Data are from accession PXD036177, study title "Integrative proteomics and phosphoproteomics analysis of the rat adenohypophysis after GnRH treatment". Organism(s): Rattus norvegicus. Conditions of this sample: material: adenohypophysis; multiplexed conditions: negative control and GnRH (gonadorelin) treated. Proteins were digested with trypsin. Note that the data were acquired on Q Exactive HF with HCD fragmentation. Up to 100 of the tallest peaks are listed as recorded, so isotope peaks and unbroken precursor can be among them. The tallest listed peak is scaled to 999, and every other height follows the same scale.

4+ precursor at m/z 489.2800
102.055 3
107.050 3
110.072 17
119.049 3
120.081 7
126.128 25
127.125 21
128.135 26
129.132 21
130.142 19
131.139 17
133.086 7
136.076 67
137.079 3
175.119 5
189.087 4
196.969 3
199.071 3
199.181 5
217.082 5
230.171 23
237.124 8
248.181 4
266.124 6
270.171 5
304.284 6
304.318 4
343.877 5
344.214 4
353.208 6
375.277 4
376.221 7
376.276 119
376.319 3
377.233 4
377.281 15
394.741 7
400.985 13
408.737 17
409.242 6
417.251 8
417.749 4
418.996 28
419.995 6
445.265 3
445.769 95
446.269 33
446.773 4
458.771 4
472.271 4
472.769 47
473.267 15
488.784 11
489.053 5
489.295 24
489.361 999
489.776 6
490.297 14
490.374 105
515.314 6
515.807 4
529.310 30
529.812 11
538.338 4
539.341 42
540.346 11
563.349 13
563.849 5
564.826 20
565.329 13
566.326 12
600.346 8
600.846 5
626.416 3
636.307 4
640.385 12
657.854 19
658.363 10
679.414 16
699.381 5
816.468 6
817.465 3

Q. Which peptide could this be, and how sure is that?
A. [+229.1629]-AQHLHQLAADTYK[+229.1629]
Probability correct: 99%

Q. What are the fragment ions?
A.
110.072,imm. H
126.128,tag reporter
127.125,tag reporter
128.135,tag reporter
129.132,tag reporter
130.142,tag reporter
131.139,tag reporter
136.076,imm. Y
137.079,imm. Y M+1
189.087,internal DT-28
199.071,internal DT-18
217.082,internal DT
230.171,whole tag
266.124,internal QH
270.171,y2^2
353.208,b7^3
376.276,y1
377.281,y1 M+1
408.737,b5^2
409.242,b5^2 M+1
472.769,b6^2
473.267,b6^2 M+1
529.310,b7^2
529.812,b7^2 M+1
539.341,y2
540.346,y2 M+1
564.826,b8^2
565.329,b8^2 M+1
600.346,b9^2
600.846,b9^2 M+1
640.385,y3
657.854,b10^2
679.414,b4
699.381,b11-18^2
816.468,b5
817.465,b5 M+1